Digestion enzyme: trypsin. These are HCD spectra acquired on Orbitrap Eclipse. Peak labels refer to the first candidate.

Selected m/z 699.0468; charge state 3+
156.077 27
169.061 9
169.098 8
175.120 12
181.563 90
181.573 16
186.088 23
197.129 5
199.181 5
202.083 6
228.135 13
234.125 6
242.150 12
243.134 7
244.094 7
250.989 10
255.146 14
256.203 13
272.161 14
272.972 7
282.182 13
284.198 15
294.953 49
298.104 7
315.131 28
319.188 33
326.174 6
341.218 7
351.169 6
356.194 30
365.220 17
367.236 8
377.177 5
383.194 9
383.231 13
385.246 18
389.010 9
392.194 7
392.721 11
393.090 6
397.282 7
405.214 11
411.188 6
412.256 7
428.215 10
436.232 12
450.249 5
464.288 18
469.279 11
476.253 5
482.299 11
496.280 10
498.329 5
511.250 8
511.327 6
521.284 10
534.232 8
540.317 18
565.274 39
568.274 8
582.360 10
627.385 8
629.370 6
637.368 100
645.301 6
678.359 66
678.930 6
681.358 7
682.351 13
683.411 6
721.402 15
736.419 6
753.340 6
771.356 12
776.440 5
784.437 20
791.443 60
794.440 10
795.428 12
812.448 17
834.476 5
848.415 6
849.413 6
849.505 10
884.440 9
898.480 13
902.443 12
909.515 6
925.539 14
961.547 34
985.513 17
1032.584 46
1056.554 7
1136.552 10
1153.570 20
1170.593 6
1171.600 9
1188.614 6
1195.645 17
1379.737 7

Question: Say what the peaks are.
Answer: y1 +H at 156.077 | y2 +V at 255.146 | y3 +T at 356.194 | y4 +I at 469.279 | y5 +A at 540.317 | y6 +P at 637.368 | y6^2+ at 319.188 | y7 +F at 784.437 | y7^2+ at 392.721 | y8 +N at 898.480 | y9 +S at 985.513 | y10 +A at 1056.554 | y11 +N at 1170.593 | b2 +AN at 186.088 | b3 +E at 315.131 | b4 +L at 428.215 | b7 +TK(ac)L at 812.448 | b8 +L at 925.539 | y11-NH3 at 1153.570 | y13-NH3 at 1379.737 | b2-NH3 at 169.061 | b3-NH3 at 298.104 | b4-NH3 at 411.188 | b5-H2O at 511.250 | b6-H2O at 681.358 | b7-H2O at 794.440 | b7-NH3 at 795.428 | int(PAI) at 282.182 | int(LLN) at 341.218 | int(LTK(ac)-H2O) at 367.236 | int(PAIT) at 383.231 | int(LTK(ac)) at 385.246 | int(K(ac)LL) at 397.282 | int(LLNA) at 412.256 | int(PAITV) at 482.299 | int(LTK(ac)L) at 498.329 | int(K(ac)LLN) at 511.327

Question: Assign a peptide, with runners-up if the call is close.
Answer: ANELTK(ac)LLNASNFPAITVH
Posterior probability: 0.99